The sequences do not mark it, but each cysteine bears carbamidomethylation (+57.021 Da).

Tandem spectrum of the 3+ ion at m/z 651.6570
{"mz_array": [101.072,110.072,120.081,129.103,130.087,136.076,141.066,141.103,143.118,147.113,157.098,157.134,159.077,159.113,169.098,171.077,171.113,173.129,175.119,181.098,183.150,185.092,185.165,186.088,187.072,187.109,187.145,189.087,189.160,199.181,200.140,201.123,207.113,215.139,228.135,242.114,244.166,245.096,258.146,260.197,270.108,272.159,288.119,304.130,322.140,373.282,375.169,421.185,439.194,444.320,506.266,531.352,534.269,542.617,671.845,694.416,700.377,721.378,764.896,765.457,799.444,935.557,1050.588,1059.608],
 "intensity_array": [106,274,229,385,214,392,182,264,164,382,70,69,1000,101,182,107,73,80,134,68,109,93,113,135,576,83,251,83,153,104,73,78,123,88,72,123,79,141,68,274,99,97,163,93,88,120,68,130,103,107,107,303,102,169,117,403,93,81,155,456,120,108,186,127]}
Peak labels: 147.113 y1+, 260.197 y2+, 373.282 y3+, 187.145 y3++, 444.320 y4+, 531.352 y5+, 694.416 y6+, 765.457 y7+, 935.557 y9+, 1050.588 y10+, 187.072 b2+, 288.119 b3+, 129.103 y1-H2O+, 130.087 y1-NH3+, 270.108 b3-H2O+, 159.077 a2+, 143.118 int GL-CO, 171.077 int TS-H2O, 171.113 int GL, 189.087 int TS, 272.159 int SAL, 304.130 int AYS-H2O, 322.140 int AYS, 136.076 immonium Y
Putative peptide: DATSDNGK(+114.04)DGLAYSALLK (confidence 0.99)
PTMs: a diglycine remnant of ubiquitin on K8; Calculated mass: 1951.9487 Da; Bond coverage: 11 of 17; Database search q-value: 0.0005; Protein: Fizzy-related protein homolog (FZR1, Q9UM11); Protein positions: 79-96; Organism: Homo sapiens; Residues the ladder does not order: D1-A2, S4-K8, G10-L11

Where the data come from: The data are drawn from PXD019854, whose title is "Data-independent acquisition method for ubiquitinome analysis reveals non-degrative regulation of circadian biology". Derived from Homo sapiens. The sample: strain: U2OS; material: cells; treatment: MG132 (proteasome inhibitor); dose: 10 µM; time: 4 h; medium: DMEM with 10% fetal bovine serum; extract: diGly (K-ε-GG) antibody enrichment; fraction: pool P2. Enzyme: trypsin. Acquisition: HCD on Q Exactive.